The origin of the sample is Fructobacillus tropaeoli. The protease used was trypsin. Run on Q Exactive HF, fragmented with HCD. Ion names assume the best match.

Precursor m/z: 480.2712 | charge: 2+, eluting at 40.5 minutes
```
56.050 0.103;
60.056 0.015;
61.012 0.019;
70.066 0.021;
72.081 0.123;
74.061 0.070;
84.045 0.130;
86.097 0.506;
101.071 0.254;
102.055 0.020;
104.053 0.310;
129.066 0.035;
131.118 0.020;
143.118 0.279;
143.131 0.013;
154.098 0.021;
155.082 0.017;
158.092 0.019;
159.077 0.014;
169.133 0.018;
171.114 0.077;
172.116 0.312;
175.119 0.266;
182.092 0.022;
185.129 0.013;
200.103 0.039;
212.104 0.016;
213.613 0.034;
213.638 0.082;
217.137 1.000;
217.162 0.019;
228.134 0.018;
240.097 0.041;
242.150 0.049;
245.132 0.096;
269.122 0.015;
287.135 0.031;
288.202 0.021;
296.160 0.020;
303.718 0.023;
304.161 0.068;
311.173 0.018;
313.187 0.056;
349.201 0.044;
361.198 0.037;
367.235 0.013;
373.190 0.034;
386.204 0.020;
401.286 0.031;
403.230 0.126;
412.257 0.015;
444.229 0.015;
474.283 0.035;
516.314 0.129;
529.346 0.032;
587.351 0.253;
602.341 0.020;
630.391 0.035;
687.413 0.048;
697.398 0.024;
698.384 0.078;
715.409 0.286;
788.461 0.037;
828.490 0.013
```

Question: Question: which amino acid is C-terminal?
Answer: R (arginine).

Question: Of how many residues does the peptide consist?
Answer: The peptide is 8 residues long.

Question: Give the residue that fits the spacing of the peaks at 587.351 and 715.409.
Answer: With a residue mass of 128.059, glutamine (Q) matches the gap of 128.058.

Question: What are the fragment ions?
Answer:
* 175.119 = y1
* 304.161 = y2
* 403.230 = y3
* 516.314 = y4
* 587.351 = y5
* 715.409 = y6
* 828.490 = y7
* 245.132 = b2
* 373.190 = b3
* 444.229 = b4
* 158.092 = y1-17
* 287.135 = y2-17
* 386.204 = y3-17
* 697.398 = y6-18
* 698.384 = y6-17
* 349.201 = y6-18^2+
* 217.137 = a2
* 185.129 = AL internal
* 200.103 = QA internal
* 242.150 = IQ internal
* 313.187 = IQA internal
* 412.257 = QALV internal
* 72.081 = immonium V
* 84.045 = immonium E-18
* 86.097 = immonium L/I
* 101.071 = immonium Q
* 102.055 = immonium E
* 104.053 = immonium M

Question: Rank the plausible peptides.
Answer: MIQALVER
P(correct): 99%
Probable second peptide in the scan: GLTGTQLIR, charge 2, m/z 479.79; its peaks: b2 171.114, y2 288.202, y3 401.286, y4 529.346, y5 630.391, y6 687.413, y7 788.461